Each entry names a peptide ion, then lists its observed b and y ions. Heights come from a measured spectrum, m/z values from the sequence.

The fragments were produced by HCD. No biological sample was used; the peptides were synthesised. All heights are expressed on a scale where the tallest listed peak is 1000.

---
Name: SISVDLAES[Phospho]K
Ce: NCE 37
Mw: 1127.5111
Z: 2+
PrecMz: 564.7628
peak_mz: [147.1128, 201.1234, 288.1554, 314.1112, 387.2238, 443.1537, 514.1909, 627.2750, 742.3019, 841.3703, 928.4023]
intensity: [490, 1000, 250, 160, 160, 90, 180, 200, 220, 90, 320]
label: ["y1+", "b2+", "b3+", "y2+", "b4+", "y3+", "y4+", "y5+", "y6+", "y7+", "y8+"]

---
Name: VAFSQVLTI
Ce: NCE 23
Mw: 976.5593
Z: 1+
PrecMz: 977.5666
peak_mz: [233.1496, 318.1812, 405.2133, 445.3021, 533.2719, 573.3607, 632.3402, 660.3926, 745.4243, 807.4611, 846.4720]
intensity: [10, 40, 40, 20, 460, 60, 1000, 50, 910, 60, 410]
label: ["y2+", "b3+", "b4+", "y4+", "b5+", "y5+", "b6+", "y6+", "b7+", "y7+", "b8+"]

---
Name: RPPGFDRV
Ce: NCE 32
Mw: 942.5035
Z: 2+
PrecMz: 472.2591
peak_mz: [254.1611, 274.1874, 335.6690, 345.6821, 394.2085, 408.2354, 413.7196, 536.2827, 555.3038, 593.3042, 670.3307, 690.3569, 787.4097]
intensity: [210, 630, 20, 160, 400, 80, 490, 20, 180, 80, 850, 470, 1000]
label: ["b2+", "y2+", "b6++", "y6++", "y7++", "b4+", "b7++", "y4+", "b5+", "y5+", "b6+", "y6+", "y7+"]